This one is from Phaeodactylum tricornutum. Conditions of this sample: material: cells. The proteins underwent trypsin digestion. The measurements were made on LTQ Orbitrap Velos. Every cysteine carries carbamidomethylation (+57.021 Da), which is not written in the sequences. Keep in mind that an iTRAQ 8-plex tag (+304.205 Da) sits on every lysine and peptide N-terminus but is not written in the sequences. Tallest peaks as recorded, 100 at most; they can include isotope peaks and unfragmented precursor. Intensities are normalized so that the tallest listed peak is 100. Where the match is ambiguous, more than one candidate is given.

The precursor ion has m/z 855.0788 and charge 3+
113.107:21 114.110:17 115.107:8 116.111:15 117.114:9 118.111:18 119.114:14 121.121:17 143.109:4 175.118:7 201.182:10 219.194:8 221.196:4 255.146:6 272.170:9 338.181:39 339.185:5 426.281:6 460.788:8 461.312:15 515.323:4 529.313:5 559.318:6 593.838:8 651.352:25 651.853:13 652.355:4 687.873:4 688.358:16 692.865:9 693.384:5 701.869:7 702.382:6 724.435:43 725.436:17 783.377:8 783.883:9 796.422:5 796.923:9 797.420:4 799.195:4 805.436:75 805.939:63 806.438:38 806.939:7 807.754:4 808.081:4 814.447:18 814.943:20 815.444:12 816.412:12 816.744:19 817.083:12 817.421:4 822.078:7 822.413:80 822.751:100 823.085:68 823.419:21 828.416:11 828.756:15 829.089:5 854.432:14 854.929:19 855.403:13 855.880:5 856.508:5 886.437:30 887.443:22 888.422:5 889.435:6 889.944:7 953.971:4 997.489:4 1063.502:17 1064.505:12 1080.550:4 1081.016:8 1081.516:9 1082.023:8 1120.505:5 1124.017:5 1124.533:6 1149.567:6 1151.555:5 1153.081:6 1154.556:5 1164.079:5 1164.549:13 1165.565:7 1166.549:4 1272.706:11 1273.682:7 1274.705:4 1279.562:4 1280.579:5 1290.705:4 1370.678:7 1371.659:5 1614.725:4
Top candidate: KNS[Phospho]HEDTPYDESVTPR
Conf.: 0.99
Competing matches: n/a
Modifications: phosphorylation on S3
Mass error: -2.6 ppm
Intensity explained: 41%
Backbone bonds with an ion: 8 of 15
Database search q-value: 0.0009
Protein match: Uncharacterized protein (PHATRDRAFT_45002, B7FV86)
Protein positions: 457-472
Protein's organism: Phaeodactylum tricornutum
Peaks accounted for:
113.107  tag reporter
114.110  tag reporter
115.107  tag reporter
116.111  tag reporter
117.114  tag reporter
118.111  tag reporter
119.114  tag reporter
121.121  tag reporter
175.118  y1
255.146  y2-NH3
272.170  y2
426.281  b2 2+
460.788  b3-H3PO4 2+
559.318  y5
593.838  b5-H3PO4 2+
651.352  b6-H3PO4 2+
651.853  b6-H3PO4 2+ isotope
652.355  b6-H3PO4 2+ 2nd isotope
688.358  y6
822.413  precursor-H3PO4 3+
822.751  precursor-H3PO4 3+ isotope
823.085  precursor-H3PO4 3+ 2nd isotope
823.419  precursor-H3PO4 3+ 3rd isotope
953.971  b11-H3PO4 2+
997.489  b12-H3PO4 2+
1063.502  y9
1064.505  y9 isotope
1164.549  y10
1279.562  y11